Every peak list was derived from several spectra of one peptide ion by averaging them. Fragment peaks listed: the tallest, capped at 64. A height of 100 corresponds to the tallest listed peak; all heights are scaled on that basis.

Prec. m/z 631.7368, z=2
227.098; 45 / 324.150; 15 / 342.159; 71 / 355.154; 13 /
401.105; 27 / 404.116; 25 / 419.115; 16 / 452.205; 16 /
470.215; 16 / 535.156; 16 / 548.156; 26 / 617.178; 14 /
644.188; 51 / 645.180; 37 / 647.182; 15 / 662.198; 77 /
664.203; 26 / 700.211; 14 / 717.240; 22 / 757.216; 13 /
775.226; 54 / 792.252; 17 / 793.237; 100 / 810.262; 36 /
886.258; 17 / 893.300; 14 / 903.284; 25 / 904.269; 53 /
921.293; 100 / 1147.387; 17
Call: EEC[Carbamidomethyl]ENMQPEP (prob. 0.99)
PTMs: carbamidomethylation on C3; Molecular formula: C49H75N13O22S2; Bond coverage: 6 of 9
Peaks accounted for: y3+ 342.159 | y4+ 470.215 | b3+ 419.115 | b4+ 548.156 | b5+ 662.198 | b6+ 793.237 | b7+ 921.293 | b9+ 1147.387 | y2-H2O+ 227.098 | y3-H2O+ 324.150 | y4-H2O+ 452.205 | b3-H2O+ 401.105 | b5-H2O+ 644.188 | b6-H2O+ 775.226 | b7-H2O+ 903.284 | b7-NH3+ 904.269 | a7+ 893.300 | int(QPE) 355.154 | int(C[Carbamidomethyl]EN) 404.116 | int(C[Carbamidomethyl]ENM) 535.156

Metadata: Sample organism: Zea mays. How were the ions fragmented? By CID.